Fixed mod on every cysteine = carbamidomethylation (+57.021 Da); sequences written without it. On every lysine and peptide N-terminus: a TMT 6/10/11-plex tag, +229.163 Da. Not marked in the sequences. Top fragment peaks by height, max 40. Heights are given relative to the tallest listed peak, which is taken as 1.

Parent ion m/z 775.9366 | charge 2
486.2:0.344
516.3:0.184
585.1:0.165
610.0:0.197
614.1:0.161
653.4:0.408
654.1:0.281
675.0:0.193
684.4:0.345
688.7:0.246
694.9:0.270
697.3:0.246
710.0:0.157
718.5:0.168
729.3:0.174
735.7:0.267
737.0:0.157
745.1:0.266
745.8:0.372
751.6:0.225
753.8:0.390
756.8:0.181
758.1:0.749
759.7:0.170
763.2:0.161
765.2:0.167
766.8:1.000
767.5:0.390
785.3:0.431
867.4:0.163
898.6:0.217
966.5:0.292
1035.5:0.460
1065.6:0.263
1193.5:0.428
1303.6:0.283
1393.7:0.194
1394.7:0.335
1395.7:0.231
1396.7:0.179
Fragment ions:
m/z 486.2: y4+
m/z 585.1: y5+
m/z 684.4: y6+
m/z 785.3: y7+
m/z 898.6: y8+
m/z 1035.5: y9+
m/z 1193.5: y11+
m/z 516.3: b3+
m/z 653.4: b4+
m/z 867.4: b6+
m/z 966.5: b7+
m/z 1065.6: b8+
m/z 766.8: p-H2O++
ID: QGTHITVVSHSR
Probability correct: 99%
Modified residues: only the fixed ones | Precursor error: +3.8 ppm | Bonds covered: 7 of 11 | Protein match: Pyruvate dehydrogenase E1 component subunit beta, mitochondrial (PDHB, P11177) | Protein positions: 233-244 | Observed mass: 1549.859 Da | Order not shown by the fragments: G2-T3, S9-R12

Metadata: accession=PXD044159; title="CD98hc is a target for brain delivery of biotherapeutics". Material from Homo sapiens was analysed. Cleaved with trypsin. Instrument used: Orbitrap Fusion. Fragmentation used: CID. The fragment scans are low resolution (about ±0.5 m/z).